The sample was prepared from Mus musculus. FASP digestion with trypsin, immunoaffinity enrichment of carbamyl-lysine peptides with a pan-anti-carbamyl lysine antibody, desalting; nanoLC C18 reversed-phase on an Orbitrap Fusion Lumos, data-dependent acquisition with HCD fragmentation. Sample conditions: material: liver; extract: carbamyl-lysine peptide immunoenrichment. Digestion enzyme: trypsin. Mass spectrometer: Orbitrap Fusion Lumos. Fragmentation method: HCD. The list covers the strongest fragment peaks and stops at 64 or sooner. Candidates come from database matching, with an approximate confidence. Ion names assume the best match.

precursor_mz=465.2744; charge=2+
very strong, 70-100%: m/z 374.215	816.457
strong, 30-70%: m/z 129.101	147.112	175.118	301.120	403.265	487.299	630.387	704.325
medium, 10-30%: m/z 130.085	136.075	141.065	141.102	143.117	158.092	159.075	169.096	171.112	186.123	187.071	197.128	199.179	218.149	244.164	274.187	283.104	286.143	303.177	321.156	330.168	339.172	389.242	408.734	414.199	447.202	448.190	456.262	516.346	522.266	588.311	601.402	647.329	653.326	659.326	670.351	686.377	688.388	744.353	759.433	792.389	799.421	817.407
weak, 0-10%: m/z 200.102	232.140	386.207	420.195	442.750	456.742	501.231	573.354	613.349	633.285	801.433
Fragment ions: {"y7": 816.457, "y1-H2O": 129.101, "y5": 630.387, "y3": 403.265, "y1": 147.112, "b2": 171.112, "y4": 516.346, "y6": 759.433, "y1-NH3": 130.085, "a2": 143.117, "y7^2": 408.734, "precursor-H2O^2": 456.262, "y2": 218.149, "b4": 414.199, "y7-NH3": 799.421}
Interpretation: LGENLK(cam)AK
How sure: strong, 90%
Other contenders: -
Modified residues: carbamidomethylation on K6
Chemical formula: C40H72N12O13
Calculated monoisotopic mass: 928.5342 Da
Precursor mass error: +0.1 ppm
Intensity explained: 32%
Protein match: Isocitrate dehydrogenase [NADP] cytoplasmic (Idh1, O88844)
Position in protein: 401-408
Taxon: Mus musculus
Order not shown by the fragments: none